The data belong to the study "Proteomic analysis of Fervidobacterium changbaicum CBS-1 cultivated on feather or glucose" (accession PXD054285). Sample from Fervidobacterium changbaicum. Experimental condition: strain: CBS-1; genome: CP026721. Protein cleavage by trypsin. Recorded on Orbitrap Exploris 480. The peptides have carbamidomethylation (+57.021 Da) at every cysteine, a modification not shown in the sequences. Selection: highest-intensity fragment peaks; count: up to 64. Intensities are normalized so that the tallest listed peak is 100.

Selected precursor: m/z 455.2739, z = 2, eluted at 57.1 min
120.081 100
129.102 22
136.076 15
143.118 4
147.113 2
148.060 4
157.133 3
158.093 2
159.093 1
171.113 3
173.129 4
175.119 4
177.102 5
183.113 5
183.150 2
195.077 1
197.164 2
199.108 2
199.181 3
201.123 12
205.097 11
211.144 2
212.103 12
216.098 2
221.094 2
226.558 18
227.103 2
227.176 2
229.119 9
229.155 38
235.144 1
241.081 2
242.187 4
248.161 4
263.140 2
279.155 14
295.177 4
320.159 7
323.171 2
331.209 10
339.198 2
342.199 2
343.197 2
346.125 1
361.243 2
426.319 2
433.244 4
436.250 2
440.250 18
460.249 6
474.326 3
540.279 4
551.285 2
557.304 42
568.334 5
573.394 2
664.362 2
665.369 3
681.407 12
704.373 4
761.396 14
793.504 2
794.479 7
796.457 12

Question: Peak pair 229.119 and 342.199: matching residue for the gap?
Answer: The gap amounts to 113.080; the matching residue is leucine or isoleucine (L/I) at residue mass 113.084.

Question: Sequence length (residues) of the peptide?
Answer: 8 amino acid residues.

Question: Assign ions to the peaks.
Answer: 229.155 = y2, 343.197 = y3, 440.250 = y4, 568.334 = y5, 796.457 = y7, 229.119 = b2, 342.199 = b3, 211.144 = y2-H2O, 664.362 = b6-NH3, 201.123 = a2

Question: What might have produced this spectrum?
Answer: IDLKPNPL - 99%

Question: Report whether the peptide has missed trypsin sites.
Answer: Count: 0.

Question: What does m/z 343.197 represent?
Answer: The peak at m/z 343.197 is assigned to y3, which represents the last 3 residues (NPL), charge 1+.

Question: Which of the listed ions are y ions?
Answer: y2, y3, y4, y5 and y7.

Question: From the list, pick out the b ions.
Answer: b2 and b3.